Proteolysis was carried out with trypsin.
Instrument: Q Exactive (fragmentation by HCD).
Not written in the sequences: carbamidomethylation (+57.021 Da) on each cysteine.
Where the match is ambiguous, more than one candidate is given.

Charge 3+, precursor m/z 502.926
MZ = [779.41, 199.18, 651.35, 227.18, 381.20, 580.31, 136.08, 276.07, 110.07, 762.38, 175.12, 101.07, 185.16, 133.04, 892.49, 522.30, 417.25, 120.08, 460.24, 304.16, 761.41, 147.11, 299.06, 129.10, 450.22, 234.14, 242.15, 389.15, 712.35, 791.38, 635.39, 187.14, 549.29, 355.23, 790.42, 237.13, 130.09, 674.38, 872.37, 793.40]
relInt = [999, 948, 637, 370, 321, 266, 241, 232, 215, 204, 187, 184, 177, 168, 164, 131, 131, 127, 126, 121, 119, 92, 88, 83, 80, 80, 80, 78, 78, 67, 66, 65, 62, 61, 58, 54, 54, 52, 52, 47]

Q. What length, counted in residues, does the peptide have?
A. The peptide has 13 residues.

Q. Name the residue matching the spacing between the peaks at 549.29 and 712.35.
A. The two peaks differ by 163.06; this matches tyrosine (Y), residue mass 163.06.

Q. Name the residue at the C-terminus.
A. Lysine, K.

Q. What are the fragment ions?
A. 136.08 -> immonium Y, 110.07 -> immonium H, 133.04 -> immonium C(cam), 522.30 -> b5, 147.11 -> y1, 129.10 -> y1-H2O, 450.22 -> y4, 234.14 -> y2, 712.35 -> y6, 635.39 -> b6, 549.29 -> y5, 237.13 -> b2, 130.09 -> y1-NH3, 872.37 -> y7

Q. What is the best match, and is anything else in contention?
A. HVITAICYVTDSK
Estimated probability: 0.99